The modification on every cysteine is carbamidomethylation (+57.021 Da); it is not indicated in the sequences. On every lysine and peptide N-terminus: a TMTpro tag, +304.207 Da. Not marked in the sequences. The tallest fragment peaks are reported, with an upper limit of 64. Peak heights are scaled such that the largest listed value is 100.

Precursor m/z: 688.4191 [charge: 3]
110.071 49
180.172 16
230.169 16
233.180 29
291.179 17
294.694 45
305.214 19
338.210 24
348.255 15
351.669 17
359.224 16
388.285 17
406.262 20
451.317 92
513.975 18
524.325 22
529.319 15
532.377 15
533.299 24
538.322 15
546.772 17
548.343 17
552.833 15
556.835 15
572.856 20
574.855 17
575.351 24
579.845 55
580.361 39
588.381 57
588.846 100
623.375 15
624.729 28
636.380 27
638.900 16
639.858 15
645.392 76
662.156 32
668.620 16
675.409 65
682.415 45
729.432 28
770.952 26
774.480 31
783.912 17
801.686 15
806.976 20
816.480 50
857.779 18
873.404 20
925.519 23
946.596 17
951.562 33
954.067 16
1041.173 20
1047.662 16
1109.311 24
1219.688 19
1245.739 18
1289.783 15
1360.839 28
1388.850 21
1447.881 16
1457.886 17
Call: RLESIATTLVSHK
Confidence in the match: 0.98
Not ruled out: nothing close
Modified residues: only the fixed ones
Molecular formula: C79[13C]14H161N21[15N]4O26
Precursor mass error: -2.0 ppm
Share of listed intensity explained: 49%
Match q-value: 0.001
Peak labels:
ion	m/z
immonium H	110.071
y_2 2+	294.694
whole tag	305.214
y_3 2+	338.210
y_1	451.317
b_7-H2O 2+	529.319
b_7 2+	538.322
b_8-H2O 2+	579.845
y_2	588.381
b_8 2+	588.846
b_9-H2O 2+	636.380
b_9 2+	645.392
y_3	675.409
precursor-H2O 3+	682.415
b_11-H2O 2+	729.432
y_4	774.480
b_12 2+	806.976
b_9	1289.783
y_10	1360.839
b_10	1388.850
b_11-H2O	1457.886

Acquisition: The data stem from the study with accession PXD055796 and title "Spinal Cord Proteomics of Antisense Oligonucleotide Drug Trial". The sample comes from Homo sapiens. The sample: run type: fraction series; material: spinal cord tissue; extract: high-pH reversed-phase peptide fraction; fraction: 28. Protein digestion was performed with trypsin. Fragment spectra were generated by HCD and measured on Orbitrap Astral.